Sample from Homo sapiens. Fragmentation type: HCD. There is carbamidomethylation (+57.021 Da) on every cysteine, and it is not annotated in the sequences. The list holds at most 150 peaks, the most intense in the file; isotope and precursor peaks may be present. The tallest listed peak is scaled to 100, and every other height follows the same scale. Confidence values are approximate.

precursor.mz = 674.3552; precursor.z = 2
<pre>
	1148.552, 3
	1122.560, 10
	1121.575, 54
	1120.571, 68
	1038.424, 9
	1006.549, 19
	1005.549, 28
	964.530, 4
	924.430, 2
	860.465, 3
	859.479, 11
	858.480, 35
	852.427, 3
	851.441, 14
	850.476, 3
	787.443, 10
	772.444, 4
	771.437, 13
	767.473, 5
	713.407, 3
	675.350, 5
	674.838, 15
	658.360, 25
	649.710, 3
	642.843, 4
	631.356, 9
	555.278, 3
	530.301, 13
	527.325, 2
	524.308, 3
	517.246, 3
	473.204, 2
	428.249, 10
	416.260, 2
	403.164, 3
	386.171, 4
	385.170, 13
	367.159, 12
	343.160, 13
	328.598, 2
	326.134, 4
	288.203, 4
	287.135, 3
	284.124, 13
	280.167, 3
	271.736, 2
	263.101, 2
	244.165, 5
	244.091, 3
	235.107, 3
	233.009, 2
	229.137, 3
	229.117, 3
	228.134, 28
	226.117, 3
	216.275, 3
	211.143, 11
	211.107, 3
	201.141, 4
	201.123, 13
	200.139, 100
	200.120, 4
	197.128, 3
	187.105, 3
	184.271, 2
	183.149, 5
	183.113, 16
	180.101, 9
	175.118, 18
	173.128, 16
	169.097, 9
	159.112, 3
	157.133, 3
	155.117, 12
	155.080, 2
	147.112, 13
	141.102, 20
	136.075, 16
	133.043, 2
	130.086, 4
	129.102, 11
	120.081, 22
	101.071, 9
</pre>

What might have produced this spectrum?
NIDFSLQNQLR
Probability correct: 99%
Lower-ranked matches: -

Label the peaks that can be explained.
101.071 imm Q, 120.081 imm F, 173.128 SL-CO internal, 175.118 y1, 183.113 SL-H2O internal, 200.139 a2, 201.123 SL internal, 201.141 a2+i, 211.107 b2-NH3, 228.134 b2, 229.117 ID internal, 229.137 b2+i, 235.107 FS internal, 263.101 DF internal, 288.203 y2, 326.134 b3-NH3, 343.160 b3, 416.260 y3, 473.204 b4-NH3, 530.301 y4, 658.360 y5, 771.437 y6, 772.444 y6+i, 858.480 y7, 859.479 y7+i, 1005.549 y8, 1006.549 y8+i, 1120.571 y9, 1121.575 y9+i

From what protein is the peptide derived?
Protein flightless-1 homolog (FLII, Q13045), residues 391 to 401.

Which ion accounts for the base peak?
mz=200.139; ion=a2; description=the first 2 residues (NI), charge 1+, minus CO

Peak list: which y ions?
y1, y2, y3, y4, y5, y6, y7, y8 and y9.